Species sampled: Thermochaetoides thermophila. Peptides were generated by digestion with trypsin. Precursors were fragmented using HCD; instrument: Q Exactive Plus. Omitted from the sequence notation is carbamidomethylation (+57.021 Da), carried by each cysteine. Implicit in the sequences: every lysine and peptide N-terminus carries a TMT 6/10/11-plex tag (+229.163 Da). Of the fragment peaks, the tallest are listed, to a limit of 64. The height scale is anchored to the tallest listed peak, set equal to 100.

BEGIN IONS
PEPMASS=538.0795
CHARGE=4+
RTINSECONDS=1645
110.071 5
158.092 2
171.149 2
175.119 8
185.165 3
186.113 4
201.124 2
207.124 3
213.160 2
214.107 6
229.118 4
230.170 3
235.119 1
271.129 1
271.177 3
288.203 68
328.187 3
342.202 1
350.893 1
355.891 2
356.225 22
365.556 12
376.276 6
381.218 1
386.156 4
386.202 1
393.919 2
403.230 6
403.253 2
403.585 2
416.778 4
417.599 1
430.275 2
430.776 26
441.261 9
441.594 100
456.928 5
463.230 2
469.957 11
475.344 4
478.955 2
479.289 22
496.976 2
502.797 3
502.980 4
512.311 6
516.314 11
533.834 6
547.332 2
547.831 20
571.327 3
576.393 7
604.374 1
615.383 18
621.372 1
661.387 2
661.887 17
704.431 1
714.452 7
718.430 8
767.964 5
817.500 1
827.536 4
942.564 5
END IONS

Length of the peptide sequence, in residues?
A total of 14 residues.

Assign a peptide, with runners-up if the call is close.
LCKPHLDLVVIDLR (0.99)

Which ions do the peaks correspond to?
110.071 → immonium H
158.092 → y1-NH3
175.119 → y1
185.165 → int(LV-CO)
201.124 → int(LD-CO)
207.124 → int(PH-CO)
213.160 → int(LV)
229.118 → int(LD)
230.170 → whole tag
235.119 → int(PH)
271.177 → y2-NH3
288.203 → y2
328.187 → int(DLV)
342.202 → int(LDL)
365.556 → b5(3+)
386.202 → y3-NH3
403.230 → y3
403.253 → b6(3+)
403.585 → b6(3+) isotope
430.776 → b3(2+)
441.594 → b7(3+)
463.230 → int(PHLD)
479.289 → b8(3+)
512.311 → b9(3+)
516.314 → y4
547.831 → b5(2+)
604.374 → b6(2+)
615.383 → y5
621.372 → b12(3+)
661.887 → b7(2+)
714.452 → y6
718.430 → b8(2+)
767.964 → b9(2+)
817.500 → b10(2+)
827.536 → y7
942.564 → y8

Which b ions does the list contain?
b3, b5, b6, b7, b8, b9, b10 and b12.